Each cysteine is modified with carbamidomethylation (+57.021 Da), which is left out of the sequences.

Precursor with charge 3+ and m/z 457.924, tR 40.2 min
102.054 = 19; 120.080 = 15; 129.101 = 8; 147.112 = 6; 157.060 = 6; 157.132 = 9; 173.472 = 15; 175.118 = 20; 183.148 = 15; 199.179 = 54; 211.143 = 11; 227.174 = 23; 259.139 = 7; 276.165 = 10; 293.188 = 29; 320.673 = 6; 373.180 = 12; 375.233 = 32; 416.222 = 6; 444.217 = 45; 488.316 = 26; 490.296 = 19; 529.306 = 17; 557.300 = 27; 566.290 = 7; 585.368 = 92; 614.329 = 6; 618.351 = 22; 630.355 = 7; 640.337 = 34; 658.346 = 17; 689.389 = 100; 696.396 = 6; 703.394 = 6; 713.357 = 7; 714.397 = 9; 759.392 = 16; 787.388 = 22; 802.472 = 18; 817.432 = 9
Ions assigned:
585.37,y(5)
444.22,b(4)
640.34,b(6)-H2O
375.23,y(3)
293.19,y(5)^2
557.30,b(5)
488.32,y(4)
787.39,b(7)
175.12,y(1)
102.05,immonium E
529.31,a(5)
658.35,b(6)
759.39,a(7)
183.15,internal-PL-CO
373.18,b(3)
211.14,internal-PL
276.17,y(2)
630.36,a(6)
259.14,y(2)-NH3
416.22,a(4)
696.40,y(6)-H2O
320.67,b(6)-H2O^2
ID: RSEALTEPLVTR
Certainty: 0.99
Elemental formula: C58H102N18O20
Theoretical neutral mass: 1370.7518 Da
Bond coverage: 9 of 11
Species: Labeo rohita
Precursor neutral mass: 1370.750 Da
Order taken from the database: R1-E3
Probably co-isolated: LLAQTTLR (2+), giving b(2) 227.17, y(4) 490.30, y(5) 618.35, y(6) 689.39, y(7) 802.47

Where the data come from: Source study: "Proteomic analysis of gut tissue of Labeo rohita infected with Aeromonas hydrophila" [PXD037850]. Sample origin: Labeo rohita. Recorded for this sample: material: intestine tissue; treatment: vehicle (PBS injection); time: 48 hours post infection. Proteins were cut into peptides with trypsin. Acquired on Orbitrap Fusion with HCD.